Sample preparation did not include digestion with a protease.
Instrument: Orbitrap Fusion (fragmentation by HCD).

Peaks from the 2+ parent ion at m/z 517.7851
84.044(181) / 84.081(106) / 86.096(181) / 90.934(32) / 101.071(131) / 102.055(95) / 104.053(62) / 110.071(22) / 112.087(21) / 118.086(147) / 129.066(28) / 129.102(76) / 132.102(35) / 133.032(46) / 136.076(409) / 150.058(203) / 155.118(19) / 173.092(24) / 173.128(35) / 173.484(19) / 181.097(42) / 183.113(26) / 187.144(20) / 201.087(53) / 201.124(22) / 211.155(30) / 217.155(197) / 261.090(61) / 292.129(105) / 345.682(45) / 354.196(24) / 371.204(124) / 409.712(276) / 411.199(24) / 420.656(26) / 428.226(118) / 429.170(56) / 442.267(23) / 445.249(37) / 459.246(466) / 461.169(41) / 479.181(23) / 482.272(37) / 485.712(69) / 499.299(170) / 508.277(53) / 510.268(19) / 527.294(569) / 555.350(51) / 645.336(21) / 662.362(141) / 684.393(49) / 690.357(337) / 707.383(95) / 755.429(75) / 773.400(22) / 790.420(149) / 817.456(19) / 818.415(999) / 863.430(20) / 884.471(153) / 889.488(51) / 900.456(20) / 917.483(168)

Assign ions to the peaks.
84.044 = imm Q-17, 101.071 = imm Q, 112.087 = imm R-17, 118.086 = y1, 136.076 = imm Y, 217.155 = y2, 292.129 = internal-YQ, 345.682 = b6^2, 371.204 = b3, 409.712 = b7^2, 411.199 = b4-17, 428.226 = b4, 459.246 = b8^2, 499.299 = a5, 508.277 = y4, 510.268 = b5-17, 527.294 = b5, 662.362 = a6, 690.357 = b6, 790.420 = a7, 818.415 = b7, 889.488 = a8, 900.456 = b8-17, 917.483 = b8

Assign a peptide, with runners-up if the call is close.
{"RVDGVYQVV": "high, 99%"}
Further peaks fit a co-eluting peptide: KIAEIEAEM (2+), giving 150.058 = y1, 442.267 = b4, 479.181 = y4, 555.350 = b5, 684.393 = b6, 755.429 = b7, 884.471 = b8